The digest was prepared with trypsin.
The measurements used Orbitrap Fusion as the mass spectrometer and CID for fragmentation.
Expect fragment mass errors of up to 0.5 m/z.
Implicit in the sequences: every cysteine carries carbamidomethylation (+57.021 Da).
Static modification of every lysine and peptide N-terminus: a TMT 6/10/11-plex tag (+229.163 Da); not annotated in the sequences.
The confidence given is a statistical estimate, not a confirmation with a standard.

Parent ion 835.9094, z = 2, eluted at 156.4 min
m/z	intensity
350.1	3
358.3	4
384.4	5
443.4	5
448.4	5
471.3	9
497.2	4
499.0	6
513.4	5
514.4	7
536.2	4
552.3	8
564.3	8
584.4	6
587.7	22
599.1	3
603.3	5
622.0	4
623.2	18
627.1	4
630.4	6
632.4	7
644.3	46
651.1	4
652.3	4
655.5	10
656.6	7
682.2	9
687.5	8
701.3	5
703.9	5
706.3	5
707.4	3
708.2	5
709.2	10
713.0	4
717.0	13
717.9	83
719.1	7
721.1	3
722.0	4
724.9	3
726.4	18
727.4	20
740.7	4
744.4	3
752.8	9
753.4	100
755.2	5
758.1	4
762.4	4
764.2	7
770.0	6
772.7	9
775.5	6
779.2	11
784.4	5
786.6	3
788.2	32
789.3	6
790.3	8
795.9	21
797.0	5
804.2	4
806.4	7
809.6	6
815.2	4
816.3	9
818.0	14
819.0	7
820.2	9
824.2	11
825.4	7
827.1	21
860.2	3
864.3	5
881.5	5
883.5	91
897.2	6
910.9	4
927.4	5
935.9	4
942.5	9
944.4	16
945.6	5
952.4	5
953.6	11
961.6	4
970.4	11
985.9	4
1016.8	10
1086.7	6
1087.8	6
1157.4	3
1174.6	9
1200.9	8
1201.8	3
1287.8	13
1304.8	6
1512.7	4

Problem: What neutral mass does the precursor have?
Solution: Using (m/z − 1.00728) × 2, the mass is 1669.804 Da.

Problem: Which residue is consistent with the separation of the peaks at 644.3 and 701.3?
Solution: The two peaks differ by 57.0; this matches glycine (G), residue mass 57.0.

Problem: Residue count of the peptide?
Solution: The peptide is 13 residues long.

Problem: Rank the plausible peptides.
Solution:
1. GNYYGVSGM[+15.9949]LFAF (99%)

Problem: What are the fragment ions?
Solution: [(497.2, "y4"), (644.3, "y5"), (701.3, "y6"), (788.2, "y7"), (944.4, "y9"), (564.3, "b3"), (727.4, "b4"), (784.4, "b5"), (883.5, "b6"), (970.4, "b7"), (1174.6, "b9"), (1287.8, "b10"), (709.2, "b4-H2O"), (952.4, "b7-H2O"), (953.6, "b7-NH3"), (536.2, "a3"), (942.5, "a7"), (827.1, "prec-H2O^2"), (789.3, "y7+i"), (945.6, "y9+i")]